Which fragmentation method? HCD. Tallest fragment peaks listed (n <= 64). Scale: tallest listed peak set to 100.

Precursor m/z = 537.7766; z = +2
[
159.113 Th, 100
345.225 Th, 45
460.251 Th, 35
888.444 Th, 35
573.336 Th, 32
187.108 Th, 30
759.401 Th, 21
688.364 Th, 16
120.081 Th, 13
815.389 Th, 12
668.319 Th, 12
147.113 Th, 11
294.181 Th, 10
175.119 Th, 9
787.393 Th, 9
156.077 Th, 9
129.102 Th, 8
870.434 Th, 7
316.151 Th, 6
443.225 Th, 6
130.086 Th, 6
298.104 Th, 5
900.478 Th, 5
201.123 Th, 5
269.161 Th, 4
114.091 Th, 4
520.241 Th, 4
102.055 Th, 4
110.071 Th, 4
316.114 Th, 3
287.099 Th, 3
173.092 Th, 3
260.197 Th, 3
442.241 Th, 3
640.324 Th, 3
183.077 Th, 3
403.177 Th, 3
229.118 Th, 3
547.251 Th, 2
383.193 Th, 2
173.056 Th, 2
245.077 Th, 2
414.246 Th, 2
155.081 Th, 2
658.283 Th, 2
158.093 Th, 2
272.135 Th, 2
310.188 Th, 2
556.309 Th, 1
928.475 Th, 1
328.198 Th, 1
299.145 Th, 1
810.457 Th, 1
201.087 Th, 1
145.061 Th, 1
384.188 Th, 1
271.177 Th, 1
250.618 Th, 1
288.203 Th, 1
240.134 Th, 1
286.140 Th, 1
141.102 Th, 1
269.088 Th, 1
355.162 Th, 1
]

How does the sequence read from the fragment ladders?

Precursor record: m/z 537.7766 | charge 2+ | neutral mass 1073.539 Da.

In the y series, reading runs from the C-terminus and begins at water plus a proton (19.018):
y1 175.119: +156.101 = R
y2 288.203: +113.084 = L/I
y3 345.225: +57.022 = G
y4 460.251: +115.026 = a gap consistent with D
y5 573.336: +113.085 = L/I
y6 688.364: +115.028 = D
y7 759.401: +71.037 = A
y8 888.444: +129.043 = E
Step from the last y ion to MH+: 186.10 = a mass that would fit S + V

b series, read from the N-terminus, starting from a proton (1.007):
b2 187.108: +186.101 = a mass that would fit S + V
b3 316.151: +129.043 = E

Partial sequence: {186.101}EADL{115.026}GLR. Mass does not tell L from I, so L stands for either.

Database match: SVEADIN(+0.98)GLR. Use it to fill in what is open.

The gap of 186.101 is SV, calculated 186.100.
The gap of 115.026 is N(+0.98), calculated 115.027.
Peptide mass: 1073.535 Da (calculated).

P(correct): 99%
Fragment ions:
| m/z | ion |
|---|---|
| 175.119 | y1 |
| 288.203 | y2 |
| 345.225 | y3 |
| 460.251 | y4 |
| 573.336 | y5 |
| 688.364 | y6 |
| 759.401 | y7 |
| 888.444 | y8 |
| 187.108 | b2 |
| 316.151 | b3 |
| 158.093 | y1-NH3 |
| 271.177 | y2-NH3 |
| 328.198 | y3-NH3 |
| 442.241 | y4-H2O |
| 443.225 | y4-NH3 |
| 556.309 | y5-NH3 |
| 870.434 | y8-H2O |
| 159.113 | a2 |
| 145.061 | internal N(+0.98)G-CO |
| 173.056 | internal N(+0.98)G |
| 173.092 | internal EA-CO |
| 183.077 | internal EA-H2O |
| 201.087 | internal EA |
| 201.123 | internal VE-CO |
| 229.118 | internal VE |
| 286.140 | internal IN(+0.98)G |
| 298.104 | internal EAD-H2O |
| 316.114 | internal EAD |
| 102.055 | Imm-E |